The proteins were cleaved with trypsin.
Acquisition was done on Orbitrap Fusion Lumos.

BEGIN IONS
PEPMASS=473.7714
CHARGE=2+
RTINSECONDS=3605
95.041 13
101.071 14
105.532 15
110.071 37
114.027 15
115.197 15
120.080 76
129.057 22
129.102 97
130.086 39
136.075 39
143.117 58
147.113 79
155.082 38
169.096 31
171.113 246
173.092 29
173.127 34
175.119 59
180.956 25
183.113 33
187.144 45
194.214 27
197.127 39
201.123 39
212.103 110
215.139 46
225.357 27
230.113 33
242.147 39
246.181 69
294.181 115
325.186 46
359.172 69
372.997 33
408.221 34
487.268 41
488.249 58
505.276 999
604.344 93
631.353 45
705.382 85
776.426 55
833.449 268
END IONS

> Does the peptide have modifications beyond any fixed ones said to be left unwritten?
No modification to report.

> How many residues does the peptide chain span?
9 residues long.

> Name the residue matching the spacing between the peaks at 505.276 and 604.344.
The distance between the peaks is 99.068, which fits the residue mass of valine (V), 99.068.

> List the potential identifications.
{"LGATVPNFK": "near certain, 99%"}

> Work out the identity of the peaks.
F immonium 120.080 | y1-H2O 129.102 | y1-NH3 130.086 | a2 143.117 | y1 147.113 | internal AT-H2O 155.082 | b2 171.113 | internal AT 173.092 | internal TV-CO 173.127 | internal TV-H2O 183.113 | internal VP 197.127 | internal TV 201.123 | internal PN 212.103 | internal GAT 230.113 | b3 242.147 | y2 294.181 | b4-H2O 325.186 | internal PNF 359.172 | y3 408.221 | y4-H2O 487.268 | y4-NH3 488.249 | y4 505.276 | y5 604.344 | y7 776.426 | y8 833.449

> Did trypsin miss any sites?
None.

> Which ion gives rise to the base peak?
m/z: 505.276 | Ion: y4 | Description: the last 4 residues (PNFK), charge 1+

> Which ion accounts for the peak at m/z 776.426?
mz=776.426; ion=y7; description=the last 7 residues (ATVPNFK), charge 1+

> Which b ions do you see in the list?
b2 and b3.